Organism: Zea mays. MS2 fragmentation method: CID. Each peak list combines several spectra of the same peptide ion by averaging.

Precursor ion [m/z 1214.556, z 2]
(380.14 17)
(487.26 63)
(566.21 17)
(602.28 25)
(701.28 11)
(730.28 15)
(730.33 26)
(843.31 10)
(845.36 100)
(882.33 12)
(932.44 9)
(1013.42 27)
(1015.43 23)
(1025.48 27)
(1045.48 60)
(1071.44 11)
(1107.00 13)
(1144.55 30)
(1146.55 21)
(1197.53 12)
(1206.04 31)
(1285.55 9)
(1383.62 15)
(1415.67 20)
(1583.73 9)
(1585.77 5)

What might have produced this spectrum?
ESYWYNGIGN[Deamidated]VVTVDQDPNTR
Conf.: 99%
Could also be: none found

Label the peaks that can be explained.
  380.14 b3
  487.26 y4
  566.21 b4
  602.28 y5
  730.33 y6
  843.31 b6
  845.36 y7
  882.33 b7-H2O
  1013.42 b8
  1045.48 y9
  1144.55 y10
  1206.04 prec-NH3^2
  1383.62 b12
  1415.67 y13
  1583.73 b14
  1585.77 y15